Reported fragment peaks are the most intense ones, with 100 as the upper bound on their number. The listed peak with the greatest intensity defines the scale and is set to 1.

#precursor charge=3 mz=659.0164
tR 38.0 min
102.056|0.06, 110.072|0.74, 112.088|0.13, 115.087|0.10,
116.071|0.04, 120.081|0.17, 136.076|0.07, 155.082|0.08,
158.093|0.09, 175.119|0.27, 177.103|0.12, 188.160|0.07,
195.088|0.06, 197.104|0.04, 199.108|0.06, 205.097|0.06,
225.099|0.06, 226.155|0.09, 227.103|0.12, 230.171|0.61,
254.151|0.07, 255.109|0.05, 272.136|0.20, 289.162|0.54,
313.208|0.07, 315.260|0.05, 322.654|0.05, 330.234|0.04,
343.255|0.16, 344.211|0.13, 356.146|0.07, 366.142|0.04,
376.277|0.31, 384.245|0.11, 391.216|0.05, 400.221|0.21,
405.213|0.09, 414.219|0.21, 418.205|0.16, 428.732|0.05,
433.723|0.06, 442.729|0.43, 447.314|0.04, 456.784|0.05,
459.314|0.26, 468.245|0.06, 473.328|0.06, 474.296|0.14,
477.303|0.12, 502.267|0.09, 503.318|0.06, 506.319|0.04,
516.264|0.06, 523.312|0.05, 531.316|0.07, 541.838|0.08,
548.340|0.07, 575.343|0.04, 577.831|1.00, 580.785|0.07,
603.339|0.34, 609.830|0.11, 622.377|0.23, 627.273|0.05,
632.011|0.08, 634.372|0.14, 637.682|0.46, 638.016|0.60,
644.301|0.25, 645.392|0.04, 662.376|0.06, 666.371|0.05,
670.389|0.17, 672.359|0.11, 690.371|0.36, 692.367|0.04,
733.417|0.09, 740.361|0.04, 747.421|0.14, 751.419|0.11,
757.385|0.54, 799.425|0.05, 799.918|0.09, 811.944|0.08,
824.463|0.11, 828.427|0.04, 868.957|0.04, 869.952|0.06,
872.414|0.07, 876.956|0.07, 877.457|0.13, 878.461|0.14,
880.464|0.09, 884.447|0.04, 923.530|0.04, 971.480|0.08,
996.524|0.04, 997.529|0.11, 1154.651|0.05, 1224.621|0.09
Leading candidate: [TMT6plex]-M[Oxidation]AFRPGVVDLPEENR
Certainty: almost certain
Molecular formula: C83[13C]4H140N23[15N]O26S; Explained intensity: 38%; Bond coverage: 9 of 14; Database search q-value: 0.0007; Protein's organism: Mus musculus; Neutral mass: 1974.027 Da; Residues whose order the peaks leave open: A2-R4, P5-V7, P11-E12
Peak annotations: {"imm. E": 102.056, "imm. R-NH3": 112.088, "imm. F": 120.081, "y1-NH3": 158.093, "y1": 175.119, "cleaved tag": 230.171, "int(PGV)": 254.151, "y2-NH3": 272.136, "y2": 289.162, "y5++": 322.654, "int(PEE)": 356.146, "b2-CH4SO": 384.245, "y3": 418.205, "int(PGVVD)": 468.245, "b3-CH4SO": 531.316, "b9++": 609.830, "y5-NH3": 627.273, "parent-CH4SO+++": 637.682, "parent-CH4SO+++ M+1": 638.016, "y5": 644.301, "b10++": 666.371, "y6-NH3": 740.361, "b4": 751.419, "y6": 757.385, "y14++": 799.918, "y7": 872.414, "y8": 971.480, "b9-CH4SO": 1154.651, "y11": 1224.621}

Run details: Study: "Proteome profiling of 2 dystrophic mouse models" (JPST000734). This sample is of Mus musculus origin. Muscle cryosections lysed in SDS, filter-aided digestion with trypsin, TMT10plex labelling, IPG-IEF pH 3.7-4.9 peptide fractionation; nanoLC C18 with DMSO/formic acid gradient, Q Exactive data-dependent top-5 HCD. The proteins underwent trypsin digestion. Data were collected with HCD fragmentation on Q Exactive.